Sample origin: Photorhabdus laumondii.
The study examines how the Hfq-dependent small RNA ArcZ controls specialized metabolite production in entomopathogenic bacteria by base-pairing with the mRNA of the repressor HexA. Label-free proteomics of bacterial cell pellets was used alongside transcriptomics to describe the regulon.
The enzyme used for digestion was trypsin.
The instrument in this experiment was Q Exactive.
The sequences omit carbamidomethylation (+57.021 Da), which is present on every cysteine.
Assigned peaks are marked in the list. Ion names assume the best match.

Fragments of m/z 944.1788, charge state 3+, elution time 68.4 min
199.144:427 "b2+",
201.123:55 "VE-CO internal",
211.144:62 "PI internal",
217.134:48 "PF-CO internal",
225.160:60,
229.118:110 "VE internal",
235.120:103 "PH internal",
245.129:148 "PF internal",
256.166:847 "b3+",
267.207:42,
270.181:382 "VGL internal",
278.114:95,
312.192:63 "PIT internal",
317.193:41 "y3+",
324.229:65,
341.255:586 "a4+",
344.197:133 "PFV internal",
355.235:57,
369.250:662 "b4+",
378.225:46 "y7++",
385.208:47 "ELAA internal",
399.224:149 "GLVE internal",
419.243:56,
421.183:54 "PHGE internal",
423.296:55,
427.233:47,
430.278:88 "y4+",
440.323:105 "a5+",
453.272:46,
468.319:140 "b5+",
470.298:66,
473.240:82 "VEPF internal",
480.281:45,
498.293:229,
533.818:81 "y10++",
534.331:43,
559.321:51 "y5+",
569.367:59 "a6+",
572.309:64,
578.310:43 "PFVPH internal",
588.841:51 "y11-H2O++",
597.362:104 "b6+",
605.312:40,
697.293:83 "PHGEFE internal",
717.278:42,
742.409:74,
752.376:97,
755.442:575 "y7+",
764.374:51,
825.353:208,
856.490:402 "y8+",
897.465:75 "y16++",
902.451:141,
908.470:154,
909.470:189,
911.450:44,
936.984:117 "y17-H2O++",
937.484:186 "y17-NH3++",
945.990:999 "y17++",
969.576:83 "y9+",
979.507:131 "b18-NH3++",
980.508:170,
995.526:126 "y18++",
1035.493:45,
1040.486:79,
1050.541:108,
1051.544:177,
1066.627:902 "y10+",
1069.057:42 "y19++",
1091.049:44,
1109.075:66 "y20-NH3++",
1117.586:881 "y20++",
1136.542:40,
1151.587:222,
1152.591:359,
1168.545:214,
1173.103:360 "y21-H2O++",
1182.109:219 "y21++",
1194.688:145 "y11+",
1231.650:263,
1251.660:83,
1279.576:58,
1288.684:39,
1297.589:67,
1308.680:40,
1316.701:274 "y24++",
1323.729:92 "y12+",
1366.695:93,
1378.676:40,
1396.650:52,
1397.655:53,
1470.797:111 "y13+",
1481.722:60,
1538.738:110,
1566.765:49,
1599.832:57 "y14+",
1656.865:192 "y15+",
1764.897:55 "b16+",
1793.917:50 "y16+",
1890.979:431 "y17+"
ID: VVGLVEPFVPHGEFEQPITPVELAAR (99%)
Molecular formula: C132H204N32O37
Precursor error: +2.8 ppm
Intensity explained: 72%
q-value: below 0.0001
Protein: GTP cyclohydrolase 1 type 2 homolog (GPY51_02800, A0A6L9JFN7)
Organism: Photorhabdus laumondii
Precursor neutral mass: 2829.515 Da
Residues whose order the peaks leave open: P20-V21, A24-R26